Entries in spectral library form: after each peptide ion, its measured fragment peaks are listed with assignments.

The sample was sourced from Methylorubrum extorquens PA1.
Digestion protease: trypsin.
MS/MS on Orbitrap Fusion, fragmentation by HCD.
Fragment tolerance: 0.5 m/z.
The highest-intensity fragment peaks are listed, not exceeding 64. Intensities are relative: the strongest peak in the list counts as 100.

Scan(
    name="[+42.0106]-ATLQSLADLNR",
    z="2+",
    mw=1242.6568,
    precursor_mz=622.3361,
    MZ=np.array([115.04, 120.22, 129.15, 143.12, 155.17, 172.08, 187.25, 191.29, 198.03, 215.17, 216.19, 242.26, 243.02, 244.06, 271.09, 272.06, 273.08, 283.29, 287.10, 294.15, 301.35, 311.18, 312.14, 328.42, 329.10, 330.21, 348.10, 370.23, 384.27, 398.10, 402.23, 410.53, 423.32, 449.81, 458.39, 461.32, 493.42, 496.24, 515.44, 517.22, 526.22, 534.34, 577.39, 588.38, 589.35, 592.82, 613.18, 701.44, 706.86, 788.61, 789.55, 797.55, 804.60, 820.93, 823.39, 837.33, 843.60, 860.65, 861.50, 881.66, 899.39, 916.56, 973.60, 974.64]),
    abundance=np.array([16.1, 20.2, 11.8, 11.6, 8.6, 33.3, 16.1, 12.2, 28.3, 15.0, 27.7, 10.2, 41.4, 11.7, 100.0, 16.4, 10.7, 8.3, 11.3, 10.5, 11.8, 22.7, 11.7, 8.9, 25.1, 7.1, 22.8, 13.0, 9.9, 8.5, 10.0, 9.3, 8.2, 18.4, 8.5, 20.4, 8.1, 7.4, 7.9, 21.7, 9.1, 7.8, 8.5, 50.2, 7.9, 7.4, 9.4, 21.4, 7.9, 63.7, 13.2, 7.4, 8.5, 17.0, 7.2, 13.0, 8.3, 27.1, 34.2, 9.3, 12.9, 43.1, 35.8, 26.5]),
    label=["", "", "", "", "", "", "a2+", "", "", "b2+", "", "", "", "", "", "", "", "", "", "", "", "", "", "", "", "", "", "", "y3-H2O+", "", "y3+", "", "", "", "", "", "", "", "", "y4+", "b5-NH3+", "", "", "y5+", "y5+ isotope", "", "", "y6+", "", "y7+", "y7+ isotope", "", "", "", "", "", "", "", "", "", "", "y8+", "", ""]
)
How sure: 0.99

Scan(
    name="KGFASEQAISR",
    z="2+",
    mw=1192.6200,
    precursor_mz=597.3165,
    MZ=np.array([120.12, 129.12, 130.20, 147.17, 158.19, 168.12, 169.14, 175.17, 186.18, 201.19, 262.26, 276.09, 315.12, 316.19, 334.08, 343.17, 358.21, 404.25, 425.74, 428.02, 436.71, 446.30, 467.29, 474.22, 476.34, 477.27, 482.48, 486.25, 491.24, 517.38, 519.09, 530.49, 557.37, 558.60, 563.41, 565.55, 574.37, 575.42, 580.33, 581.35, 588.91, 599.44, 620.32, 641.08, 645.96, 654.95, 672.39, 687.32, 689.46, 690.42, 704.49, 790.44, 791.54, 792.53, 861.44, 862.56, 932.49, 951.41, 1008.59, 1009.46, 1010.37, 1065.59, 1066.57, 1067.59]),
    abundance=np.array([8.1, 94.9, 13.0, 7.0, 6.7, 8.0, 9.1, 30.6, 12.0, 12.8, 10.2, 13.0, 11.0, 9.8, 6.7, 7.0, 7.4, 19.2, 6.5, 7.2, 8.1, 13.4, 6.9, 7.5, 25.5, 17.8, 7.5, 19.3, 8.5, 6.9, 8.9, 7.5, 10.6, 9.2, 14.7, 17.9, 37.3, 11.0, 15.3, 8.8, 100.0, 8.9, 7.5, 8.2, 14.2, 14.2, 6.5, 6.6, 24.0, 17.2, 11.7, 47.0, 30.5, 9.3, 42.2, 28.3, 6.9, 10.4, 22.8, 27.1, 8.1, 80.9, 88.2, 22.2]),
    label=["imm(F)", "", "", "", "", "b2-H2O+", "b2-NH3+", "y1+", "b2+", "", "y2+", "", "b3-H2O+", "", "", "y6-H2O++", "y3-NH3+", "b4+", "", "", "", "y4+", "", "b5-NH3+", "", "", "", "", "b5+", "", "", "", "y5-NH3+", "", "", "", "y5+", "y5+ isotope", "", "", "", "", "b6+", "", "", "", "", "", "", "", "", "y7+", "y7+ isotope", "", "y8+", "y8+ isotope", "b9+", "", "y9+", "", "", "y10+", "", ""]
)
How sure: 0.99